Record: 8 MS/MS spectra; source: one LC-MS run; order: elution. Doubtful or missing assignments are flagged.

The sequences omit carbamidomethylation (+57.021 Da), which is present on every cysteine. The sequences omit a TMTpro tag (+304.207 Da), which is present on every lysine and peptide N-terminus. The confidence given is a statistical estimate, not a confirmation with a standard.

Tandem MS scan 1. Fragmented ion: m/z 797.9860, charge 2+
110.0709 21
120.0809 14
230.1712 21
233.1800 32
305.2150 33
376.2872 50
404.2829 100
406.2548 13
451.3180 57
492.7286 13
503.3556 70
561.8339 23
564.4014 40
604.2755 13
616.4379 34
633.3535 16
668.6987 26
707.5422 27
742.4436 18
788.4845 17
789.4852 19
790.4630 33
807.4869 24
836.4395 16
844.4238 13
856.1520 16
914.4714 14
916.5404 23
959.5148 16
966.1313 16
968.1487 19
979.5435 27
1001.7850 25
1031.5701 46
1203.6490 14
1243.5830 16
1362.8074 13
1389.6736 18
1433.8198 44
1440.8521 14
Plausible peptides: {"VVLGDQDLK": "99%"}
Error: -0.8 ppm | Cleavages seen: 7 of 8
Peak assignments:
  305.2150 cleaved tag
  376.2872 a1
  404.2829 b1
  451.3180 y1
  503.3556 b2
  564.4014 y2
  616.4379 b3
  788.4845 b5
  789.4852 precursor-17(2+)
  790.4630 y4-17
  807.4869 y4
  916.5404 b6
  979.5435 y6
  1031.5701 b7

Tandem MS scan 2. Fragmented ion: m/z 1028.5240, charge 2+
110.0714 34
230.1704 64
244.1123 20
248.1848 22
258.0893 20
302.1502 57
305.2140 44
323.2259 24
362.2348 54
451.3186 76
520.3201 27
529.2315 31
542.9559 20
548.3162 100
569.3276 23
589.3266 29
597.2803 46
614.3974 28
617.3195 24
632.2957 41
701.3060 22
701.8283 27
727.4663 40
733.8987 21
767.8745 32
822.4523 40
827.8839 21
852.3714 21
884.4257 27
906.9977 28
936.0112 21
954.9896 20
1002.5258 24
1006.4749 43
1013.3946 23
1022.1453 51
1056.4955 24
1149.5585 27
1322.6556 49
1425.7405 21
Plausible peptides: {"GWWPCVAEEGEK": "90%"}
Error: -2.3 ppm | Cleavages seen: 4 of 11
Peak assignments:
  305.2140 cleaved tag
  362.2348 b1
  451.3186 y1
  520.3201 a2
  548.3162 b2
  1322.6556 y9

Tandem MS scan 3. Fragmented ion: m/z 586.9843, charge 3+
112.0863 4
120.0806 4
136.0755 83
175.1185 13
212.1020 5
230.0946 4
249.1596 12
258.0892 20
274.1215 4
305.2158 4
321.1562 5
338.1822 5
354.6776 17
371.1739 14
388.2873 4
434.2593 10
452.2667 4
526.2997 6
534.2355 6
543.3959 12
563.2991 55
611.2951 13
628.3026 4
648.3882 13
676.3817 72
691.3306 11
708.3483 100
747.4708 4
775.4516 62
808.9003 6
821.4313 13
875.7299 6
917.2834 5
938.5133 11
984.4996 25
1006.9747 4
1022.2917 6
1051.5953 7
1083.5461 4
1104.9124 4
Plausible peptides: {"EEIVYLPCIYR": "99%"}
Error: -2.1 ppm | Cleavages seen: 9 of 10
Peak assignments:
  112.0863 imm R-17
  136.0755 imm Y
  175.1185 y1
  230.0946 int PC-28
  258.0892 int PC
  274.1215 int CI
  305.2158 cleaved tag
  321.1562 y2-17
  338.1822 y2
  354.6776 y5(2+)
  371.1739 int LPC
  434.2593 b1
  534.2355 int YLPC
  563.2991 b2
  611.2951 y4
  648.3882 a3
  676.3817 b3
  708.3483 y5
  775.4516 b4
  821.4313 y6
  938.5133 b5
  984.4996 y7
  1051.5953 b6

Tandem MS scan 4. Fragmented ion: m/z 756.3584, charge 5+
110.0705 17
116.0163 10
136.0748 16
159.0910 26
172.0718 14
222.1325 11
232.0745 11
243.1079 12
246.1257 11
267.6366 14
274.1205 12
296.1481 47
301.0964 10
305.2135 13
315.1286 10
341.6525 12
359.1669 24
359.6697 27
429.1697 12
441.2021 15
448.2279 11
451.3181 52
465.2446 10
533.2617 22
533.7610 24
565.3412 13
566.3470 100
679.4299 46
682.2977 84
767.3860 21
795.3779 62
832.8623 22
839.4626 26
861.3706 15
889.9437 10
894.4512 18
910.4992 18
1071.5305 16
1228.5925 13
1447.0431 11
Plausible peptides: {"CCGLVNGAADWGNNFQHYPELCACLDK": "90%"}
Error: +2.7 ppm | Cleavages seen: 9 of 26
Peak assignments:
  110.0705 imm H
  136.0748 imm Y
  159.0910 imm W
  172.0718 int NG
  232.0745 int CA
  243.1079 int NGA
  246.1257 int LC-28
  274.1205 int LC
  305.2135 cleaved tag
  315.1286 int GAAD
  451.3181 y1
  465.2446 b1
  566.3470 y2
  679.4299 y3
  682.2977 b3
  767.3860 a4
  795.3779 b4
  839.4626 y4
  894.4512 b5
  910.4992 y5

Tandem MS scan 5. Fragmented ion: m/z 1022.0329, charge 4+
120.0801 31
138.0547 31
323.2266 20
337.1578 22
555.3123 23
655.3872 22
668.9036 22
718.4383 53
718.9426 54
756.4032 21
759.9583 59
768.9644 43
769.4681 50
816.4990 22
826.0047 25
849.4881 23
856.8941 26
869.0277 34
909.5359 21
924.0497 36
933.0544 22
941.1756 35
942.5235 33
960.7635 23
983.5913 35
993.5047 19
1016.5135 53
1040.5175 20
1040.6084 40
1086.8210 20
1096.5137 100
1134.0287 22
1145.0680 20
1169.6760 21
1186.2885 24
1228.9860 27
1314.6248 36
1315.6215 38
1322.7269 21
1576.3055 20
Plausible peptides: {"KLQAETGVTISQVDEETFSVFAPTPSAMHEAR": "60%"}
Peak assignments:
  120.0801 imm F
  668.9036 b7(2+)
  718.4383 b8(2+)
  718.9426 b8(2+) M+1
  759.9583 b9-18(2+)
  768.9644 b9(2+)
  769.4681 b9(2+) M+1
  816.4990 b10-18(2+)
  869.0277 b11(2+)
  924.0497 b12-18(2+)
  933.0544 b12(2+)
  1096.5137 y10
  1314.6248 y12
  1315.6215 y12 M+1

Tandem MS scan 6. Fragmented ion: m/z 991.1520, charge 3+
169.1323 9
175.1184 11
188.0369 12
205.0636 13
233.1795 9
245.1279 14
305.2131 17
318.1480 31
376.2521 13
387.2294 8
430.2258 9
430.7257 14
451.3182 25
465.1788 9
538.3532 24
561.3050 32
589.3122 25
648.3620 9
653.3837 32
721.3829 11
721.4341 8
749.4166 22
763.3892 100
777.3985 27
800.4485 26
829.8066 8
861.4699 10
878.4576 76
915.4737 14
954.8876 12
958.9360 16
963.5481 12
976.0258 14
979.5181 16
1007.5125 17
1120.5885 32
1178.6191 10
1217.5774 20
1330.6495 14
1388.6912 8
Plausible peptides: {"AGQSDPFLGM[+15.9949]IM[+15.9949]GLGGGMDFDSK": "95%"}
Error: -2.7 ppm | Cleavages seen: 12 of 22
Peak assignments:
  205.0636 int GM[+15.9949]
  245.1279 int PF
  305.2131 cleaved tag
  318.1480 int LGM[+15.9949]
  376.2521 b1
  451.3182 y1
  538.3532 y2
  648.3620 b4
  653.3837 y3
  763.3892 b5
  800.4485 y4
  915.4737 y5
  979.5181 a7
  1007.5125 b7
  1120.5885 b8
  1217.5774 y9
  1330.6495 y10

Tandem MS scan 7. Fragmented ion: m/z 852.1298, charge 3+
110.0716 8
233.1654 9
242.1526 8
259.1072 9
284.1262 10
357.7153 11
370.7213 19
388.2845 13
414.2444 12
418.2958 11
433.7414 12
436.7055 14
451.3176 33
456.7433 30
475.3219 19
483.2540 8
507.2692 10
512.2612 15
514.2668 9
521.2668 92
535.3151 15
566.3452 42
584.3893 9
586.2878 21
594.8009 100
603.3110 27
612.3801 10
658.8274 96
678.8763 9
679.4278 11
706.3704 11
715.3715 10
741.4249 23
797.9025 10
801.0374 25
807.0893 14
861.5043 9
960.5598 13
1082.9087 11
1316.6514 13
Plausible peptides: {"IGHENGEFQIFLDALDK": "99%"}
Error: -1.9 ppm | Cleavages seen: 12 of 16
Peak assignments:
  110.0716 imm H
  418.2958 b1
  451.3176 y1
  456.7433 b6(2+)
  475.3219 b2
  512.2612 b7-18(2+)
  521.2668 b7(2+)
  566.3452 y2
  584.3893 a3
  586.2878 b8-17(2+)
  594.8009 b8(2+)
  612.3801 b3
  658.8274 b9(2+)
  679.4278 y3
  706.3704 b10-18(2+)
  715.3715 b10(2+)
  741.4249 b4
  960.5598 y6-18
  1316.6514 b9

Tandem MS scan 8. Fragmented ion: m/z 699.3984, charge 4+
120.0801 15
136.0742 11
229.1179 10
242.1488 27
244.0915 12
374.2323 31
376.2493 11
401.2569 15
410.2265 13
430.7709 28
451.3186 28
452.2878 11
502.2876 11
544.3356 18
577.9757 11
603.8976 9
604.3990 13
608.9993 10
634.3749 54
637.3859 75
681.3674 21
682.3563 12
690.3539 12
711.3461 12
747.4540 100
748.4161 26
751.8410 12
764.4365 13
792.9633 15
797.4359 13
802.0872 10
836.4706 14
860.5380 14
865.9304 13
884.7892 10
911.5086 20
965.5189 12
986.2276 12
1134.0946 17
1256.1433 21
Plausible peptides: {"ESLILQVSVLTDQVEAQGEK": "90%"}
Error: +0.9 ppm | Cleavages seen: 7 of 19
Peak assignments:
  229.1179 int VE
  242.1488 int LQ
  244.0915 int DQ
  410.2265 y5-17(2+)
  451.3186 y1
  634.3749 b3
  637.3859 y3
  747.4540 b4
  748.4161 y4-17
  836.4706 y5
  860.5380 b5
  965.5189 y6

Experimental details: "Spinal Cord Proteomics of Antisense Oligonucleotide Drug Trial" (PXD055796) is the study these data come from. Organism of origin: Homo sapiens. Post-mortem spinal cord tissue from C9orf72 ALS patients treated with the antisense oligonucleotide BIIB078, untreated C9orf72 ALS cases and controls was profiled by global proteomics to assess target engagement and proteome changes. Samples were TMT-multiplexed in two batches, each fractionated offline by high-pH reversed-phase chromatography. Sample conditions: run type: fraction series; material: spinal cord tissue; extract: high-pH reversed-phase peptide fraction; fraction: 87. Cleavage enzyme: trypsin. Precursors were fragmented using HCD; instrument: Orbitrap Astral.